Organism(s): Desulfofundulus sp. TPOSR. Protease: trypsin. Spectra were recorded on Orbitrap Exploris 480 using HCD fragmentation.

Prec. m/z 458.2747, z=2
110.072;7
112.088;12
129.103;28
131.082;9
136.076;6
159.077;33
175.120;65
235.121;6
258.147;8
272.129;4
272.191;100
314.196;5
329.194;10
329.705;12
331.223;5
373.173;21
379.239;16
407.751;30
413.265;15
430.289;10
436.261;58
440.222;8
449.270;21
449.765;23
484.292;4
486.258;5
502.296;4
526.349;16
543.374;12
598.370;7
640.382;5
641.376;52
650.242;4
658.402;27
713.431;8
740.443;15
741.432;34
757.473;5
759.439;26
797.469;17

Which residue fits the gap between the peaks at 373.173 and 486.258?
Gap 113.085: leucine or isoleucine (L/I), residue mass 113.084.

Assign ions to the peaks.
175.120 = y1; 331.223 = y2; 430.289 = y3; 543.374 = y4; 272.191 = y4 2+; 658.402 = y5; 329.705 = y5 2+; 757.473 = y6; 379.239 = y6 2+; 407.751 = y7 2+; 159.077 = b2; 258.147 = b3; 373.173 = b4; 486.258 = b5; 741.432 = b7; 314.196 = y2-NH3; 413.265 = y3-NH3; 526.349 = y4-NH3; 641.376 = y5-NH3; 740.443 = y6-NH3; 797.469 = y7-NH3; 131.082 = a2; 713.431 = a7; 449.270 = prec-H2O 2+; 449.765 = prec-NH3 2+; 484.292 = internal-DIVR; 112.088 = imm. R-NH3

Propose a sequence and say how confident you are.
TGVDIVRR, 99%

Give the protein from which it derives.
Chaperonin GroEL (groL, A0A6N7INE3, Desulfofundulus thermobenzoicus), residues 437 to 444 (other genes whose proteins hold it: 1).